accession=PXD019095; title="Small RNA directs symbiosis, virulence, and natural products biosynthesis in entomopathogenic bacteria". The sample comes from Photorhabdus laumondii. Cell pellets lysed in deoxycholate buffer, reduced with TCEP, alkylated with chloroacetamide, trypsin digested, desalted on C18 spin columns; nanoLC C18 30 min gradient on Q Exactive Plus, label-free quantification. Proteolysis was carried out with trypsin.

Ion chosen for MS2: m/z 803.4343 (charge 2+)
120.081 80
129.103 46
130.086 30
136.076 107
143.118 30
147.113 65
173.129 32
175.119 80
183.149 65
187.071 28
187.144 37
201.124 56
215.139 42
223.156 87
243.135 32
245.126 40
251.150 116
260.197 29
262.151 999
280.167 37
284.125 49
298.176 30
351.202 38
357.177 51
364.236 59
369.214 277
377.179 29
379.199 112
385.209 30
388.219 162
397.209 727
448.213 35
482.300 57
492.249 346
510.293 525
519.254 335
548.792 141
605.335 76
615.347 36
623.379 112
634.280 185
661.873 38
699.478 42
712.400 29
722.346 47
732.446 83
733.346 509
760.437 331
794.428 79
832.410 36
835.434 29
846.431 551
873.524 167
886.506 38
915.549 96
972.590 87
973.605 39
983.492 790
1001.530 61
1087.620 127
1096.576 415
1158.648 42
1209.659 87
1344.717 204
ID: (pyro)-QATLLLHIVDAADSR, probability 99%
Molecular formula: C70H116N20O23; Calculated mass: 1604.8522 Da; Error: +1.1 ppm; Explained intensity: 87%; Bond coverage: 13 of 14; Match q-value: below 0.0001; Species: Photorhabdus laumondii; Precursor neutral mass: 1604.854 Da
Fragment ions: 175.12 (y1), 187.07 (int DA), 187.14 (int TL-CO), 215.14 (int TL), 223.16 (int LH-CO), 245.13 (y2-NH3), 251.15 (int LH), 262.15 (y2), 284.13 (b3), 357.18 (int VDAA), 364.24 (int LLH), 369.21 (a4), 377.18 (y3), 379.20 (b4-H2O), 397.21 (b4), 448.21 (y4), 482.30 (a5), 492.25 (y9^2), 510.29 (b5), 519.25 (y5), 548.79 (y10^2), 605.34 (y11^2), 615.35 (b12^2), 623.38 (b6), 634.28 (y6), 661.87 (y12^2), 712.40 (y13^2), 732.45 (a7), 733.35 (y7), 760.44 (b7), 794.43 (p-H2O^2), 846.43 (y8), 873.52 (b8), 972.59 (b9), 973.61 (b9 isotope), 983.49 (y9), 1087.62 (b10), 1096.58 (y10), 1158.65 (b11), 1209.66 (y11), 1344.72 (b13)